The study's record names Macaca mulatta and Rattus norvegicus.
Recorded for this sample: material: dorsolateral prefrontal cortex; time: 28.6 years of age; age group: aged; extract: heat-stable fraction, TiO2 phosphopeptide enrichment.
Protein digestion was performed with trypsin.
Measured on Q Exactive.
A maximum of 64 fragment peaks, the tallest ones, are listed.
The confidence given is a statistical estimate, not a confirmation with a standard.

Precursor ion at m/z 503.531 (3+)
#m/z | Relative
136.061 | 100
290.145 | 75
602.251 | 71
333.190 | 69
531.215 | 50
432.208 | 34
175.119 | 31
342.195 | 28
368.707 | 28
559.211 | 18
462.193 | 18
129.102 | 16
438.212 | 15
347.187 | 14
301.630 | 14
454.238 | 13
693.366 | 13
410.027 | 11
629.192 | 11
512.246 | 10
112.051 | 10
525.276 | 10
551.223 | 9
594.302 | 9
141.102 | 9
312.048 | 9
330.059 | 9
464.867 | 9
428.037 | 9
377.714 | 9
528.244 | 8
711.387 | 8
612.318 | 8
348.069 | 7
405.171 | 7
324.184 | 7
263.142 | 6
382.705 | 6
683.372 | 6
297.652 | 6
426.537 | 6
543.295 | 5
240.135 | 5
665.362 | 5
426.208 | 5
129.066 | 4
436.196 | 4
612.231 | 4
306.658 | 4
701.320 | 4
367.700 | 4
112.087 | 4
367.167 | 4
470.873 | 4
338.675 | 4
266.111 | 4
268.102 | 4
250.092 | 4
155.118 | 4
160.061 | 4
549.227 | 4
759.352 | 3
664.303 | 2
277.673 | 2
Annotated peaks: 175.12 y(1); 290.15 y(2); 405.17 y(3); 462.19 y(4); 629.19 y(5); 531.22 y(5)-H3PO4; 266.11 y(5)-H3PO4++; 602.25 y(6)-H3PO4; 301.63 y(6)-H3PO4++; 701.32 y(7)-H3PO4; 240.14 b(2)-H2O; 525.28 b(4)-H2O; 263.14 b(4)-H2O++; 306.66 b(5)-H3PO4++; 470.87 parent-H3PO4+++; 112.09 immonium R-NH3
Suggested sequence: EKRES[Phospho]VAS[Phospho]GDDR (99%)
Intensity explained: 35%; Cleavages seen: 5 of 11; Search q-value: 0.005; Order not shown by the fragments: E1-A7